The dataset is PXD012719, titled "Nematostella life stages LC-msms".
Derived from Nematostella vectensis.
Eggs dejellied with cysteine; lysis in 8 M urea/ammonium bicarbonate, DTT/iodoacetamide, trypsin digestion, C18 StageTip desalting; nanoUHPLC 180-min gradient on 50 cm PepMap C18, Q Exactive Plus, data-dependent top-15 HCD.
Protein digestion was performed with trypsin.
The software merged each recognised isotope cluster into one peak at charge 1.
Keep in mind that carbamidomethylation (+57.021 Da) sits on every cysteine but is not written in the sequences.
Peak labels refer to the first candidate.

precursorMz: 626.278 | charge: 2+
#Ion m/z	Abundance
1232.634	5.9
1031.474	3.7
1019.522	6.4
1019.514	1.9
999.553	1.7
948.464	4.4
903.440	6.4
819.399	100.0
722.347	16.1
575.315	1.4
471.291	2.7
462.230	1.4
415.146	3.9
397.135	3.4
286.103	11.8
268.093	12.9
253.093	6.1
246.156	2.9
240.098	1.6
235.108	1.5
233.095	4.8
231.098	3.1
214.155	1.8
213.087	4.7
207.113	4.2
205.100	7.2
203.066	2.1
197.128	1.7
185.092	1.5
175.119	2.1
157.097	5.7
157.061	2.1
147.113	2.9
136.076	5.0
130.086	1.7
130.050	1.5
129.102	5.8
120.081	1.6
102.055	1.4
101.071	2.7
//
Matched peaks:
  175.119 y1 +R
  246.156 y2 +A
  462.230 y4 +SE
  722.347 y6 +PY
  819.399 y7 +P
  203.066 b2 +DS
  1031.474 y9-H2O
  286.103 b3-H2O
  415.146 b4-H2O
  213.087 internal TE-H2O
  231.098 internal TE
  102.055 imm E
  136.076 imm Y
First choice: DSTEPPYSEAR (99%)
Mods: none; Molecular formula: C52H78N14O22; Share of listed intensity explained: 61%; Precursor neutral mass: 1250.541 Da; Termini: one end was not made by the enzyme